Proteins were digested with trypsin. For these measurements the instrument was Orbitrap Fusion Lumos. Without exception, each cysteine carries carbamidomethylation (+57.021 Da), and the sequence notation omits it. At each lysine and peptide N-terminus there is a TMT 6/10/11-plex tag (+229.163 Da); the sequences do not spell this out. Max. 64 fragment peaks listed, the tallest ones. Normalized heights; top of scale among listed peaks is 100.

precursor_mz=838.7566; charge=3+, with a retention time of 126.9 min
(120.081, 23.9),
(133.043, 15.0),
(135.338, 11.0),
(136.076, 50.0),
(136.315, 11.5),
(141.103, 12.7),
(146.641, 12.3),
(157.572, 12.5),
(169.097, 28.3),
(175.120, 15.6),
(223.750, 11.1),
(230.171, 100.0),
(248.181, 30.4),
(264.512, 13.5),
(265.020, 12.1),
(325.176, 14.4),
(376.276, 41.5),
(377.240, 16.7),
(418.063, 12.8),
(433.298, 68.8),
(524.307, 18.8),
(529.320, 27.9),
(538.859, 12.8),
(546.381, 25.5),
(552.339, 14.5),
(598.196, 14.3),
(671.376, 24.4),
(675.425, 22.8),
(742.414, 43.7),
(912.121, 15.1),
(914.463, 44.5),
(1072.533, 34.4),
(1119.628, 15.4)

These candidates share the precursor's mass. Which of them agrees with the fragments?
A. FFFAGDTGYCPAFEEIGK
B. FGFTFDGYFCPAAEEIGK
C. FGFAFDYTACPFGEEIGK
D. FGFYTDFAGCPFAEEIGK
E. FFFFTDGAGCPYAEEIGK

A, that is, FFFAGDTGYCPAFEEIGK.

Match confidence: 99%
Labelled peaks: 376.28 y1 +K | 433.30 y2 +G | 546.38 y3 +I | 675.43 y4 +E | 1119.63 y8 | 377.24 b1 +F | 524.31 b2 +F | 671.38 b3 +F | 742.41 b4 +A | 914.46 b6 +GD | 1072.53 b8 +TG | 141.10 internal PA-CO | 169.10 internal PA | 120.08 imm(F) | 133.04 imm(C(cam)) | 136.08 imm(Y) | 230.17 tag ion